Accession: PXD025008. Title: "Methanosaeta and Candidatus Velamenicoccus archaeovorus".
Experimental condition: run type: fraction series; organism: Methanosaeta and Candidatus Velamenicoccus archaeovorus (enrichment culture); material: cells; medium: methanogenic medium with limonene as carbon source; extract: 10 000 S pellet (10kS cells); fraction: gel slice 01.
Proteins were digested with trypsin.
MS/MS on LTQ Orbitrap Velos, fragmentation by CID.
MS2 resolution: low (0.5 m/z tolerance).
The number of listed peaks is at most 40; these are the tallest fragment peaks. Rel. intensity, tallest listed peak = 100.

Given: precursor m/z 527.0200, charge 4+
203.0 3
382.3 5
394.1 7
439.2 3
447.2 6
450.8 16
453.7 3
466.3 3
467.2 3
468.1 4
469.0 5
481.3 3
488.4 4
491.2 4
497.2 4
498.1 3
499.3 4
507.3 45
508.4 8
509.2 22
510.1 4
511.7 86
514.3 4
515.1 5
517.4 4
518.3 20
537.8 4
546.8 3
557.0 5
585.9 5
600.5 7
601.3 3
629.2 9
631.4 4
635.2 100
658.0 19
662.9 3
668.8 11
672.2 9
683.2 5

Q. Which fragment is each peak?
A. 635.2: b5 or y17^3 | 507.3: y9^2 | 658.0: y12^2 | 450.8: y8^2 | 668.8: y18^3 | 629.2: y17-H2O^3 | 600.5: y11^2 | 557.0: y10^2 | 497.2: b9^2 | 546.8: b10^2 | 203.0: b2

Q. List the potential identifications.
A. TTFREGVDSVLISVDSHSR (prob. 0.99)